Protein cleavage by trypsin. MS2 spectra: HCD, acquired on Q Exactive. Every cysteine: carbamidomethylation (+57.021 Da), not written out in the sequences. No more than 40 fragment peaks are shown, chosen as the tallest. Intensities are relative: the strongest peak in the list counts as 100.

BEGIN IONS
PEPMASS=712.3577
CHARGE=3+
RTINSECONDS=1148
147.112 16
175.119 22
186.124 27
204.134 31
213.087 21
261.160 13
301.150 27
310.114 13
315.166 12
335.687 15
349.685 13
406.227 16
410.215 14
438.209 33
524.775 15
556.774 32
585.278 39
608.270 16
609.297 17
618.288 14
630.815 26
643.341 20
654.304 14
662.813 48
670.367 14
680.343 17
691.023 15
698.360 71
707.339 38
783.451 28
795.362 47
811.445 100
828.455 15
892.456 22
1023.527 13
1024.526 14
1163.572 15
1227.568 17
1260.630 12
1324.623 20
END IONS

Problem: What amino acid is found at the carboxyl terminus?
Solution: Lysine, i.e. K.

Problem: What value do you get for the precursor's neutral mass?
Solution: 2134.051 Da, which is the difference m/z − 1.00728 multiplied by 3.

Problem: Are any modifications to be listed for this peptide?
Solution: Yes, it has deamidation on N9 and oxidation on M16.

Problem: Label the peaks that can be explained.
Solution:
* 147.112 = y1 +K
* 204.134 = y2 +G
* 608.270 = y5 +EM(+15.99)Q
* 707.339 = y6 +V
* 892.456 = y8 +GK
* 556.774 = y10²⁺ +GY
* 1227.568 = y11 +N(+0.98)
* 1324.623 = y12 +P
* 662.813 = y12²⁺
* 186.124 = b2 +KG
* 301.150 = b3 +D
* 438.209 = b4 +H
* 585.278 = b5 +F
* 698.360 = b6 +I
* 349.685 = b6²⁺
* 811.445 = b7 +L
* 406.227 = b7²⁺
* 1023.527 = b9 +PN(+0.98)
* 315.166 = y3-NH3
* 643.341 = y6-CH4SO
* 828.455 = y8-CH4SO
* 524.775 = y10-CH4SO²⁺
* 1163.572 = y11-CH4SO
* 1260.630 = y12-CH4SO
* 630.815 = y12-CH4SO²⁺
* 654.304 = y12-NH3²⁺
* 410.215 = a4
* 670.367 = a6
* 783.451 = a7
* 691.023 = prec-CH4SO³⁺
* 213.087 = int(PN(+0.98))
* 261.160 = int(FI)
* 310.114 = int(GDH)
* 618.288 = int(PN(+0.98)GYGK)
* 1024.526 = b9 iso1

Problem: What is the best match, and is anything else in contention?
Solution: KGDHFILPN(+0.98)GYGKVEM(+15.99)QGK, high

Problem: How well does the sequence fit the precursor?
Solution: -0.2 ppm, based on a calculated m/z of 712.3579.

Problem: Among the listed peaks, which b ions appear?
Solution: b2, b3, b4, b5, b6, b7 and b9.